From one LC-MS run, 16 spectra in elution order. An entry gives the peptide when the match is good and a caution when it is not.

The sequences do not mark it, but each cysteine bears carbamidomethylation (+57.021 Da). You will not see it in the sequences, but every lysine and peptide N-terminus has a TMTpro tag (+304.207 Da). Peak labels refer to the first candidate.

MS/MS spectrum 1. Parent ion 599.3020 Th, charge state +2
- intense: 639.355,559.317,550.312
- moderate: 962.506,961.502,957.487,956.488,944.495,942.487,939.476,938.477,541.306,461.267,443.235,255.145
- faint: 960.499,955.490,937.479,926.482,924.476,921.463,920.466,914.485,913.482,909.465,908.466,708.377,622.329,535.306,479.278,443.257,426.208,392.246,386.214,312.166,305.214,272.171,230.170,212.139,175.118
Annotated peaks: {"175.118": "y1", "255.145": "y2-NH3", "272.171": "y2", "305.214": "whole tag", "312.166": "y3-NH3", "386.214": "y4", "392.246": "b1", "426.208": "y5-NH3", "443.235": "y5", "461.267": "b2-H3PO4", "550.312": "precursor-H3PO4^2+", "622.329": "y7-NH3", "639.355": "y7", "708.377": "y8-H3PO4"}
Candidates, best first:
- SS[+79.9663]PVGGGPR - firm
Modified residues: phosphorylation on S2
Mass error: +1.6 ppm
Organism: Homo sapiens

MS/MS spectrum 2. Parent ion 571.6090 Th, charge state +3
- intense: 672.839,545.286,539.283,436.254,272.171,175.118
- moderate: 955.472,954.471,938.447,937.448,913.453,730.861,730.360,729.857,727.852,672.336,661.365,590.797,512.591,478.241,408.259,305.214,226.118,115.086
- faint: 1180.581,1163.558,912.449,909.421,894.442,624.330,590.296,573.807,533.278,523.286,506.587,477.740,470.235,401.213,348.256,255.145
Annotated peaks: {"175.118": "y1", "255.145": "y2-NH3", "272.171": "y2", "305.214": "whole tag", "408.259": "a1", "436.254": "b1", "470.235": "y4-H3PO4", "477.740": "y9-H3PO4^2+", "590.296": "y11-H3PO4^2+", "661.365": "b3", "672.336": "b10-H3PO4^2+", "954.471": "y9-H3PO4"}
Candidates, best first:
- MPQPSSGRES[+79.9663]PR - good
Modified residues: phosphorylation on S10
Mass error: +0.8 ppm
Organism: Homo sapiens

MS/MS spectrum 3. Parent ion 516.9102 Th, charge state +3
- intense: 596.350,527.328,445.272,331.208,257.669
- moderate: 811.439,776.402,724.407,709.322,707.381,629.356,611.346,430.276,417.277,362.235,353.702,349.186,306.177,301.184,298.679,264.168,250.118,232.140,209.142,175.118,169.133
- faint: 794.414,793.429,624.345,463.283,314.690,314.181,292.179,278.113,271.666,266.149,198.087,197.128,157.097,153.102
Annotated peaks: {"157.097": "int(VG)", "169.133": "int(PV-CO)", "175.118": "y1", "197.128": "int(PV)", "232.140": "y2", "264.168": "y5^2+", "298.679": "y6-H3PO4^2+", "314.181": "y3-NH3", "331.208": "y3", "362.235": "b1", "430.276": "y4", "445.272": "b2-H3PO4", "527.328": "y5", "596.350": "y6-H3PO4", "629.356": "b4-H3PO4", "709.322": "b4-H2O", "724.407": "y7-H3PO4", "811.439": "y8-H3PO4"}
Candidates, best first:
- GT[+79.9663]PSQS[+79.9663]PVVGR - good
Modified residues: phosphorylation on T2 and phosphorylation on S6
Mass error: +1.1 ppm
Organism: Homo sapiens

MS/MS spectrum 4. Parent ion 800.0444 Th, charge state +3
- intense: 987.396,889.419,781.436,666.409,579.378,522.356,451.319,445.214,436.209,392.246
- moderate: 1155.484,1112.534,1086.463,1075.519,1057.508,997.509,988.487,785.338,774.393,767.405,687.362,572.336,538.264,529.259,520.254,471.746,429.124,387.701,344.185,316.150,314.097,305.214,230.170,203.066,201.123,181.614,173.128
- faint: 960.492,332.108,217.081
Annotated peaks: {"173.128": "int(SL-CO)", "201.123": "int(SL)", "203.066": "int(DS)", "217.081": "int(SE)", "305.214": "whole tag", "314.097": "int(DSE-H2O)", "316.150": "int(SLD)", "332.108": "int(DSE)", "392.246": "b1", "451.319": "y1", "522.356": "y2", "572.336": "b3-H3PO4", "579.378": "y3", "666.409": "y4", "687.362": "b4-H3PO4", "774.393": "b5-H3PO4", "781.436": "y5", "785.338": "b4", "889.419": "b6-H3PO4", "987.396": "b6", "988.487": "b7-H3PO4", "997.509": "y7", "1075.519": "b8-H3PO4", "1086.463": "b7", "1112.534": "y8", "1155.484": "b8-H2O"}
Candidates, best first:
- SPT[+79.9663]DSDVSLDSEDSGAK - fair
- S[+79.9663]PTDSDVSLDSEDSGAK - speculative
The peaks do not settle the modification site.
Organism: Homo sapiens

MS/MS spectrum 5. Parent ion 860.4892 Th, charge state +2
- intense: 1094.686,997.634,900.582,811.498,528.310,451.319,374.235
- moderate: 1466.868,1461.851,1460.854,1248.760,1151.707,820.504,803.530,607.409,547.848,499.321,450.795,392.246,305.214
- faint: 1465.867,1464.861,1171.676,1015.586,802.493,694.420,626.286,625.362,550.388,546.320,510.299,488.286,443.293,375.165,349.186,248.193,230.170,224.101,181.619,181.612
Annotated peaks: {"305.214": "whole tag", "349.186": "int(PGPP)", "450.795": "y6^2+", "451.319": "y1", "488.286": "int(PPPPV)", "499.321": "y7^2+", "528.310": "b3-H3PO4", "547.848": "y8^2+", "550.388": "y2", "607.409": "y3", "625.362": "b4-H3PO4", "626.286": "b3", "803.530": "y5", "811.498": "precursor-H3PO4^2+", "900.582": "y6", "997.634": "y7", "1015.586": "b8-H3PO4", "1094.686": "y8", "1151.707": "y9", "1171.676": "b10-H3PO4", "1248.760": "y10"}
Candidates, best first:
- S[+79.9663]PGPPPPVGVK - firm
Modified residues: phosphorylation on S1
Mass error: +1.2 ppm
Organism: Homo sapiens

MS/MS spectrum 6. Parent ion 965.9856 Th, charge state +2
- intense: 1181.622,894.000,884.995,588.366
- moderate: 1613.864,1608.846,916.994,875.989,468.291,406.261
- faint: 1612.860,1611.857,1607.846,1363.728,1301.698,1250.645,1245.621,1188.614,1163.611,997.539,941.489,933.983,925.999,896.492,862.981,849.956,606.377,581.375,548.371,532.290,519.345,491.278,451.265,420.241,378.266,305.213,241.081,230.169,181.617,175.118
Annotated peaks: {"175.118": "y1", "305.213": "whole tag", "378.266": "a1", "406.261": "b1", "468.291": "y4-CH4SO", "519.345": "b2", "532.290": "y4", "581.375": "y5-CH4SO", "588.366": "b3-H3PO4", "896.492": "y8-CH4SO", "916.994": "precursor-H3PO4^2+", "933.983": "precursor-CH4SO^2+", "997.539": "y9-CH4SO", "1181.622": "y11-CH4SO", "1188.614": "b9-H3PO4", "1245.621": "y11", "1301.698": "b10-H3PO4"}
Candidates, best first:
- TIS[+79.9663]PSTSNNIPLM[+15.9949]R - fair
- TISPS[+79.9663]TSNNIPLM[+15.9949]R - speculative
The peaks do not settle the modification site.

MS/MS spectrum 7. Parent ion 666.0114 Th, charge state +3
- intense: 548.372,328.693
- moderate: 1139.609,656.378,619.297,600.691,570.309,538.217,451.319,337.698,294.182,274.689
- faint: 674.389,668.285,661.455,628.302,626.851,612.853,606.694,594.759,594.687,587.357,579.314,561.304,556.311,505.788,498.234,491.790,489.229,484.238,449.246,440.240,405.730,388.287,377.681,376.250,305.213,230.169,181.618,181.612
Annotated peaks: {"274.689": "y2^2+", "294.182": "b3-H3PO4^2+", "305.213": "whole tag", "337.698": "b4-H3PO4^2+", "377.681": "b4-H2O^2+", "451.319": "y1", "498.234": "b7-H3PO4^2+", "538.217": "b7-H2O^2+", "548.372": "y2", "587.357": "b3-H3PO4", "594.759": "b8-H2O^2+", "619.297": "b9-H3PO4^2+", "661.455": "y3", "668.285": "b9^2+", "674.389": "b4-H3PO4"}
Candidates, best first:
- RGS[+79.9663]SPGS[+79.9663]LEIPK - fair
- RGSS[+79.9663]PGS[+79.9663]LEIPK - speculative
The peaks do not settle the modification site.
Organism: Homo sapiens

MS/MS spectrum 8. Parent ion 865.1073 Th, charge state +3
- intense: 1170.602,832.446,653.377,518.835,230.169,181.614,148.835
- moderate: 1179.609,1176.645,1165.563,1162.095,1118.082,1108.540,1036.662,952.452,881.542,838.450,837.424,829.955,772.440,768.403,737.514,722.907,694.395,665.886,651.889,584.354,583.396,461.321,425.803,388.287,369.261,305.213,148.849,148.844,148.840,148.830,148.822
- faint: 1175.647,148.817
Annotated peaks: {"305.213": "whole tag", "369.261": "b1^2+", "425.803": "b2^2+", "461.321": "b3^2+", "518.835": "b4^2+", "584.354": "b5^2+", "653.377": "y3", "665.886": "b6^2+", "694.395": "b7^2+", "722.907": "b8^2+", "737.514": "b1", "768.403": "y4", "772.440": "b9^2+", "829.955": "b10^2+", "832.446": "precursor-H3PO4^3+", "837.424": "y5-H3PO4", "952.452": "y6-H3PO4", "1036.662": "b4", "1108.540": "y8-H3PO4", "1165.563": "y9-H3PO4"}
Candidates, best first:
- KLADMYGGVDS[+79.9663]DKDS - firm
Modified residues: phosphorylation on S11
Mass error: +1.4 ppm
Organism: Homo sapiens

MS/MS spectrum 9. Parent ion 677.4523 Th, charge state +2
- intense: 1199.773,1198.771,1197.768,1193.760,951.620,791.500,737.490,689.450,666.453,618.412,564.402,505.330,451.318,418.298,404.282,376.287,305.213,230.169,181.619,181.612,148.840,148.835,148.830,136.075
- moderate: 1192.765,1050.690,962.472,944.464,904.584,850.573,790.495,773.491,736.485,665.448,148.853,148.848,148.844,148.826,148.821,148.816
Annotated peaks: {"305.213": "whole tag", "376.287": "a1", "404.282": "b1", "451.318": "y1", "505.330": "b2", "564.402": "y2", "618.412": "b3", "665.448": "y3", "689.450": "b4", "736.485": "y4", "790.495": "b5"}
Candidates, best first:
- VTLATLK - firm
Modified residues: only the fixed ones
Mass error: +0.9 ppm
Organism: Homo sapiens

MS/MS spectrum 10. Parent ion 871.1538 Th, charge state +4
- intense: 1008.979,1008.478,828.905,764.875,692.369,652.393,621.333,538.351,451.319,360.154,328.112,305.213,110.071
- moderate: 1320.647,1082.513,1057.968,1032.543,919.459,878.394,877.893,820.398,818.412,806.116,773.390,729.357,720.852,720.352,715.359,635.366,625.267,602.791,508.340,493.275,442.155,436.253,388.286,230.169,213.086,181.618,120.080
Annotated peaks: {"110.071": "immonium H", "120.080": "immonium F", "213.086": "int(PD)", "305.213": "whole tag", "328.112": "int(PDD)", "360.154": "int(PFD)", "436.253": "b1", "442.155": "int(PDDN)", "451.319": "y1", "493.275": "b2", "538.351": "y2", "602.791": "y8-NH3^2+", "621.333": "b3", "635.366": "y3-NH3", "652.393": "y3", "692.369": "b4", "729.357": "b12-H3PO4^2+", "764.875": "b13-H3PO4^2+", "818.412": "b6-H3PO4", "828.905": "b14-H3PO4^2+", "877.893": "b14^2+", "878.394": "b14^2+ isotope", "919.459": "b7-H3PO4", "1008.478": "b17-H3PO4^2+", "1008.979": "b17-H3PO4^2+ isotope", "1032.543": "b8-H3PO4", "1320.647": "b11-H3PO4"}
Candidates, best first:
- MGQAGS[+79.9663]TISNSHAQPFDFPDDNQNSK - fair
- MGQAGST[+79.9663]ISNSHAQPFDFPDDNQNSK - speculative
- MGQAGSTISNS[+79.9663]HAQPFDFPDDNQNSK - speculative
- MGQAGSTIS[+79.9663]NSHAQPFDFPDDNQNSK - speculative
The peaks do not settle the modification site.
Organism: Homo sapiens

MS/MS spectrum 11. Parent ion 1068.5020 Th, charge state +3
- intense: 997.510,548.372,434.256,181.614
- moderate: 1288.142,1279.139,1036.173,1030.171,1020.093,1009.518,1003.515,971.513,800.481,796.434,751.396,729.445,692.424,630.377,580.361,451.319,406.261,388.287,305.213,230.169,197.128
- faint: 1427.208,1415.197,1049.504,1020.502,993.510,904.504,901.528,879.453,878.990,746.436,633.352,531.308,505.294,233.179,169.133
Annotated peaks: {"305.213": "whole tag", "406.261": "a1", "434.256": "b1", "451.319": "y1", "531.308": "b2", "580.361": "y2", "630.377": "b3", "729.445": "b4", "796.434": "y4", "800.481": "b5", "878.990": "b14^2+", "901.528": "b6", "971.513": "b16-NH3^2+"}
Candidates, best first:
- EPVVATVALTEARDSDS[+79.9663]S[+79.9663]DTDEK - speculative
- EPVVATVALTEARDS[+79.9663]DS[+79.9663]SDTDEK - speculative
- EPVVATVALTEARDS[+79.9663]DSS[+79.9663]DTDEK - speculative
The peaks do not settle the modification site.

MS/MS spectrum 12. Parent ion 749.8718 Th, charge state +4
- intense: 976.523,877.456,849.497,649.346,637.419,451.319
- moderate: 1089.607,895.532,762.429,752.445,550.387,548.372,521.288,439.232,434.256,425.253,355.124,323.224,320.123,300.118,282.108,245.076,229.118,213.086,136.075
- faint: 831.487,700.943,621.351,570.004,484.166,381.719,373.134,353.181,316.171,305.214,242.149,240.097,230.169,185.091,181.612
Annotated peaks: {"136.075": "immonium Y", "185.091": "int(PD-CO)", "213.086": "int(PD)", "229.118": "int(ID)", "242.149": "int(QI)", "245.076": "int(DE)", "282.108": "int(PDS-H2O)", "300.118": "int(PDS)", "305.214": "whole tag", "355.124": "int(QDE-H2O)", "373.134": "int(QDE)", "425.253": "y5^2+", "434.256": "b1", "451.319": "y1", "521.288": "b2", "550.387": "y2", "621.351": "a3", "637.419": "y3", "649.346": "b3", "752.445": "y4", "762.429": "b4", "831.487": "y5-H2O", "849.497": "y5", "877.456": "b5", "976.523": "b6", "1089.607": "b7"}
Candidates, best first:
- ESQIDVLQQDELDS[+79.9663]YPDSVK - good
- ESQIDVLQQDELDSY[+79.9663]PDSVK - speculative
The peaks do not settle the modification site.
Modified residues: phosphorylation on S14
Mass error: +0.7 ppm
Organism: Homo sapiens

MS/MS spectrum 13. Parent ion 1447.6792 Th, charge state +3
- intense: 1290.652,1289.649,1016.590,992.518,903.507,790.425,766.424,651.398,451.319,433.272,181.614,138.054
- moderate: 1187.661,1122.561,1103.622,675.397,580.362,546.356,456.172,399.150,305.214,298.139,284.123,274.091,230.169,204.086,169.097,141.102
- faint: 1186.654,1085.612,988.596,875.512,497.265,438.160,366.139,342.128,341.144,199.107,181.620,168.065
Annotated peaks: {"141.102": "int(PA-CO)", "169.097": "int(PA)", "284.123": "int(PGE)", "298.139": "int(EPA)", "305.214": "whole tag", "341.144": "int(GPGE)", "342.128": "int(PED)", "399.150": "int(PGED)", "433.272": "b1", "451.319": "y1", "456.172": "int(PGEDG)", "546.356": "b2", "580.362": "y2", "651.398": "y3", "675.397": "b3", "766.424": "y4", "790.425": "b4", "875.512": "a5", "903.507": "b5", "988.596": "a6", "992.518": "y6", "1016.590": "b6", "1085.612": "b7-H2O", "1103.622": "b7", "1186.654": "b8-H2O", "1289.649": "y9", "1290.652": "y9 isotope"}
Candidates, best first:
- QLEDILSTYCVDNNQGGPGEDGAQGEPAEPEDAEK - good
Modified residues: only the fixed ones
Mass error: -0.0 ppm
Organism: Homo sapiens

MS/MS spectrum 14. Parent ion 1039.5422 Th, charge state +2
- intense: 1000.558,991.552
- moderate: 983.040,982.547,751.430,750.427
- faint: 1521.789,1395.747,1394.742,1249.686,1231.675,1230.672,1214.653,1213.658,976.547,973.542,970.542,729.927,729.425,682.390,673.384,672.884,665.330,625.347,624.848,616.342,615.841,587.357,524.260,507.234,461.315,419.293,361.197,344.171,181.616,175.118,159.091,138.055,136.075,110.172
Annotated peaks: {"136.075": "immonium Y", "159.091": "immonium W", "175.118": "y1", "344.171": "y2-NH3", "361.197": "y2", "461.315": "b1", "507.234": "y3-NH3", "524.260": "y3", "587.357": "b3-H3PO4", "615.841": "b10-H3PO4^2+", "616.342": "y10-H2O^2+", "625.347": "y10^2+", "750.427": "y5", "1230.672": "b10-H3PO4", "1231.675": "y10-H2O", "1249.686": "y10"}
Candidates, best first:
- RGS[+79.9663]SGSVVVDLLYWR - fair
- RGSSGS[+79.9663]VVVDLLYWR - speculative
- RGSS[+79.9663]GSVVVDLLYWR - speculative
The peaks do not settle the modification site.
Organism: Homo sapiens

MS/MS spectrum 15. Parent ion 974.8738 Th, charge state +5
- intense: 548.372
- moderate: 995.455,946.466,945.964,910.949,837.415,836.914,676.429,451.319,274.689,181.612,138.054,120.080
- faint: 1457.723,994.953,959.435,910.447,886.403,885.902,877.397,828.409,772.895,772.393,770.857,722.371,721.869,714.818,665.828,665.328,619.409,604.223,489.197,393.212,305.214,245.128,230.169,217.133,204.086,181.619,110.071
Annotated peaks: {"110.071": "immonium H", "120.080": "immonium F", "217.133": "int(PF-CO)", "245.128": "int(PF)", "274.689": "y2^2+", "305.214": "whole tag", "393.212": "int(PPPT)", "451.319": "y1", "489.197": "int(PFED)", "548.372": "y2", "604.223": "int(PFEDD)", "619.409": "y3", "665.328": "y9^2+", "665.828": "y9^2+ isotope", "676.429": "y4", "721.869": "b11-H3PO4^2+", "722.371": "b11-H3PO4^2+ isotope", "770.857": "b11^2+", "772.393": "b12-H3PO4^2+", "772.895": "b12-H3PO4^2+ isotope", "836.914": "b13-H3PO4^2+", "837.415": "b13-H3PO4^2+ isotope", "877.397": "b13-NH3^2+", "885.902": "b13^2+", "886.403": "b13^2+ isotope", "910.447": "b14-H3PO4^2+", "910.949": "b14-H3PO4^2+ isotope", "945.964": "b15-H3PO4^2+", "946.466": "b15-H3PO4^2+ isotope", "959.435": "b14^2+", "994.953": "b15^2+", "995.455": "b15^2+ isotope"}
Candidates, best first:
- SNTQGPAYS[+79.9663]HLTEFAPPPTPMVDHLVASNPFEDDFGAPK - tentative
- SNT[+79.9663]QGPAYSHLTEFAPPPTPMVDHLVASNPFEDDFGAPK - speculative
- S[+79.9663]NTQGPAYSHLTEFAPPPTPMVDHLVASNPFEDDFGAPK - speculative
The peaks do not settle the modification site.
Organism: Homo sapiens

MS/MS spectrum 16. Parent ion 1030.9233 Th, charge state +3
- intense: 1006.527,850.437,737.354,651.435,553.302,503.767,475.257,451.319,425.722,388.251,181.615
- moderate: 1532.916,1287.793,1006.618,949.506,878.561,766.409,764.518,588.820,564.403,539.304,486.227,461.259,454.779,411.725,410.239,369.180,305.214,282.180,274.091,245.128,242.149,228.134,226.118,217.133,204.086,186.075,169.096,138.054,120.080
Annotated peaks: {"120.080": "immonium F", "228.134": "int(GVA)", "242.149": "int(VAA)", "282.180": "int(PAL)", "305.214": "whole tag", "410.239": "int(ALQP)", "451.319": "y1", "486.227": "b1", "564.403": "y2", "651.435": "y3", "737.354": "b4", "764.518": "y4", "850.437": "b5", "878.561": "y5", "949.506": "b6", "1006.527": "b7", "1006.618": "y6", "1287.793": "y9"}
Candidates, best first:
- T[+79.9663]PPGLVGVAAALQPFPALQNISLK - firm
Modified residues: phosphorylation on T1
Mass error: -1.9 ppm
Organism: Homo sapiens

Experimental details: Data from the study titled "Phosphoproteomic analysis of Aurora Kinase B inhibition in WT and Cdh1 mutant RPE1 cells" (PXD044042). Organism(s): Homo sapiens. Recorded for this sample: strain: RPE1; material: cells; tmt mix: wild type and Cdh1 mutant, barasertib and untreated. Digestion enzyme: trypsin. Recorded with HCD fragmentation (instrument: Orbitrap Eclipse).